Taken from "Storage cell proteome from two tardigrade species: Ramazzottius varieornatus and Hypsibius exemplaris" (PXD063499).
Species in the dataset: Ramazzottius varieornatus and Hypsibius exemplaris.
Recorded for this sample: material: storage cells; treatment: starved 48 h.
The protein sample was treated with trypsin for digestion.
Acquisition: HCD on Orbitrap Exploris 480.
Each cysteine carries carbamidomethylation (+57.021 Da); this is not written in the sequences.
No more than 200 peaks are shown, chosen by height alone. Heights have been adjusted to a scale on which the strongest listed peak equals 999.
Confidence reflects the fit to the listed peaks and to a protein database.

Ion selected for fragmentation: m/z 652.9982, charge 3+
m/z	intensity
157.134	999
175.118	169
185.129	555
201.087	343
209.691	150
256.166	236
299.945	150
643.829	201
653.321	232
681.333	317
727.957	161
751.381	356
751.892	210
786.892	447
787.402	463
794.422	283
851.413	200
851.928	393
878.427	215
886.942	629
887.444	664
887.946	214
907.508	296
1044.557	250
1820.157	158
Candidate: ALAEATNGANHLLNQYTR
How sure: 0.90
Close rivals: none in contention
Molecular formula: C83H133N27O28
Monoisotopic mass: 1955.9813 Da
Precursor mass error: -4.4 ppm
Matched intensity: 77%
Bonds covered: 10 of 17
Protein's organism: Hypsibius exemplaris
What each peak is:
- a2, 157.134
- y1, 175.118
- b2, 185.129
- internal AE, 201.087
- b3, 256.166
- y11(2+), 643.829
- y5, 681.333
- y13(2+), 751.381
- y14(2+), 786.892
- y6, 794.422
- y15(2+), 851.413
- y16-17(2+), 878.427
- y16(2+), 886.942
- y16(2+) isotope, 887.444
- y16(2+) 2nd isotope, 887.946
- y7, 907.508
- y8, 1044.557